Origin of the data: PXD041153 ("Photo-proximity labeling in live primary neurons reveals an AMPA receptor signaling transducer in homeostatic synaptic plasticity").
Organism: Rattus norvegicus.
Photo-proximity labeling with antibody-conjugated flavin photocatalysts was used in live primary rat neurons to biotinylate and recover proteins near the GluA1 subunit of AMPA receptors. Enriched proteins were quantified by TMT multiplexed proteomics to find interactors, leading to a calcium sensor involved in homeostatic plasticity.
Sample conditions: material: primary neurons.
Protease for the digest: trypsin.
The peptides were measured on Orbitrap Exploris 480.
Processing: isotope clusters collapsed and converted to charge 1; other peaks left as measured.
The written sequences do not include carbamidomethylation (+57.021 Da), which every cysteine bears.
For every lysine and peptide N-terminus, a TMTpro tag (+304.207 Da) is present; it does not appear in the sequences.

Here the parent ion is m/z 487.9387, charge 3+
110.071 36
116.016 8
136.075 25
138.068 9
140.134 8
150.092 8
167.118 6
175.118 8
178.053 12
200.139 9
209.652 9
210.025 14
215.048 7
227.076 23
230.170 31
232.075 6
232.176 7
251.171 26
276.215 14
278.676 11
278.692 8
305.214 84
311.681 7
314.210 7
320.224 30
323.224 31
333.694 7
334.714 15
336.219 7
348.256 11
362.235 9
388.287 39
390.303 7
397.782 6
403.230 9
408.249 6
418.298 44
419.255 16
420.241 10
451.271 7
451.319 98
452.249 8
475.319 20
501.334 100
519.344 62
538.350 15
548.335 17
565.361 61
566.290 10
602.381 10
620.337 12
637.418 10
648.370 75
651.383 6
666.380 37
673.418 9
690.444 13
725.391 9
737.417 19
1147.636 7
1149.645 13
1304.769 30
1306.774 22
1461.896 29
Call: LTM[+15.9949]ACNK
Estimated confidence: 99%
Modified residues: oxidation on M3 | Elemental formula: C49[13C]14H110N12[15N]4O18S2 | Calculated mass: 1460.7977 Da | Cleavages seen: 6 of 6 | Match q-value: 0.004 | Protein's organism: Homo sapiens | Measured neutral mass: 1460.794 Da | Order not shown by the fragments: none
Marked peaks:
ion	m/z
y1	451.319
y2	565.361
y3	725.391
b1	418.298
b2	519.344
b3	666.380
b4	737.417
y2-NH3	548.335
b2-H2O	501.334
b3-CH4SO	602.381
b3-H2O	648.370
b4-CH4SO	673.418
a1	390.303
cleaved tag	305.214